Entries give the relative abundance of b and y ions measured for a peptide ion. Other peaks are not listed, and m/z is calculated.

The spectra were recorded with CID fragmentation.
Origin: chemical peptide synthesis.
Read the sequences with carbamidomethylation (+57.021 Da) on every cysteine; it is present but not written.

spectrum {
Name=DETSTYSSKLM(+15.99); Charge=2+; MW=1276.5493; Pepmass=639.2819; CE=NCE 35
M/Z,int,annotation
581.296,9999,y5
744.360,6620,y6
1112.511,4575,b10
494.264,3352,y4
845.407,3027,y7
932.439,2861,y8
517.247,2522,y9²⁺
697.268,2108,b6
407.232,1843,y3
346.124,1720,b3
1033.487,1649,y9
999.427,1511,b9
245.077,1262,b2
279.137,1166,y2
534.204,1142,b5
784.300,1101,b7
871.332,908,b8
433.157,399,b4
423.207,159,y7²⁺
372.683,78,y6²⁺
291.152,27,y5²⁺
}

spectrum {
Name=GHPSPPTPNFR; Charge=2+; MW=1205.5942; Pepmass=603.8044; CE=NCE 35
M/Z,int,annotation
1012.521,9999,y9
414.722,5659,y7²⁺
506.764,5048,y9²⁺
828.436,4394,y7
195.088,2724,b2
379.172,1676,b4
915.468,998,y8
731.383,409,y6
458.238,244,y8²⁺
292.140,228,b3
533.283,209,y4
674.326,109,b7
575.294,90,y10²⁺
476.225,65,b5
1032.490,59,b10
573.278,56,b6
885.421,47,b9
634.331,40,y5
322.187,32,y2
366.195,29,y6²⁺
175.119,28,y1
443.214,14,b9²⁺
436.230,12,y3
771.378,12,b8
386.193,10,b8²⁺
238.616,1,b5²⁺
}

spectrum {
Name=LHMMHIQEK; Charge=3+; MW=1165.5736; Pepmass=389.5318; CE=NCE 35
M/Z,int,annotation
527.252,9999,y8²⁺
458.723,7518,y7²⁺
251.150,3721,b2
517.298,2363,y4
510.741,2194,b8²⁺
325.649,1955,b5²⁺
327.682,1412,y5²⁺
446.220,1257,b7²⁺
650.290,1174,b5
654.357,1137,y5
382.191,1028,b3
147.113,739,y1
259.153,739,y4²⁺
404.214,714,y3
276.155,612,y2
785.397,505,y6
513.231,459,b4
763.374,221,b6
393.202,208,y6²⁺
916.438,129,y7
257.119,45,b4²⁺
891.433,37,b7
}

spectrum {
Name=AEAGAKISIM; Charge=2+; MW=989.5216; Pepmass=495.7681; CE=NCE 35
M/Z,int,annotation
790.449,9999,y8
841.478,8456,b9
201.087,4733,b2
719.412,3322,y7
150.058,2143,y1
591.353,1793,y5
728.394,1676,b8
400.183,1568,b5
272.124,1445,b3
463.258,1359,y4
421.243,1348,b9²⁺
641.362,1249,b7
263.142,1122,y2
662.391,990,y6
395.728,971,y8²⁺
528.278,818,b6
329.146,672,b4
350.174,500,y3
460.250,359,y9²⁺
364.701,133,b8²⁺
296.180,126,y5²⁺
264.642,38,b6²⁺
360.210,21,y7²⁺
919.492,16,y9
}